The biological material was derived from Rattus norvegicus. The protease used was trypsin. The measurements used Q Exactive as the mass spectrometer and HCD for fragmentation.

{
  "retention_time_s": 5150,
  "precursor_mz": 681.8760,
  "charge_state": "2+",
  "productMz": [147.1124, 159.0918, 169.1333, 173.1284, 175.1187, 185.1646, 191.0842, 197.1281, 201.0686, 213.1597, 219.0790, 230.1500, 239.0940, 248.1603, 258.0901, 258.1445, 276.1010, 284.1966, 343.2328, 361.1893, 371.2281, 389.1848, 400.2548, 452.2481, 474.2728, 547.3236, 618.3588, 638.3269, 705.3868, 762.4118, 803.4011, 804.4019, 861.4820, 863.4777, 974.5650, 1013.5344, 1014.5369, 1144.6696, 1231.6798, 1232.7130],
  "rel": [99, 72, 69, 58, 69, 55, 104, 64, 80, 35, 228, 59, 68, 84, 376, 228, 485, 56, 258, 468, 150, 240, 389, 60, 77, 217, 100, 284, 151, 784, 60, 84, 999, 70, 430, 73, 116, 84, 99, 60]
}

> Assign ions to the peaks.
{"y1": 147.1124, "y3": 343.2328, "y4": 400.2548, "y5": 547.3236, "y6": 618.3588, "y7": 705.3868, "y8": 762.4118, "y9": 861.4820, "y10": 974.5650, "y12": 1144.6696, "b2": 219.0790, "b3": 276.1010, "b4": 389.1848, "b2-H2O": 201.0686, "b3-H2O": 258.0901, "a2": 191.0842, "a4": 361.1893, "internal PV-CO": 169.1333, "internal IV-CO": 185.1646, "internal PV": 197.1281, "internal IV": 213.1597, "internal SGL": 258.1445, "internal GLI": 284.1966, "internal SGLI": 371.2281}

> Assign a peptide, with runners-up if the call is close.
{"MSGLIVGSAFGPVK": 0.99}

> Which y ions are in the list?
y1, y3, y4, y5, y6, y7, y8, y9, y10 and y12.

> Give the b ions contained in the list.
b2, b3 and b4.

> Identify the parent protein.
General transcription factor IIIC subunit 4 (Gtf3c4, A0A8I6AGY8), residues 324 to 337.

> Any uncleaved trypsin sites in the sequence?
No, none.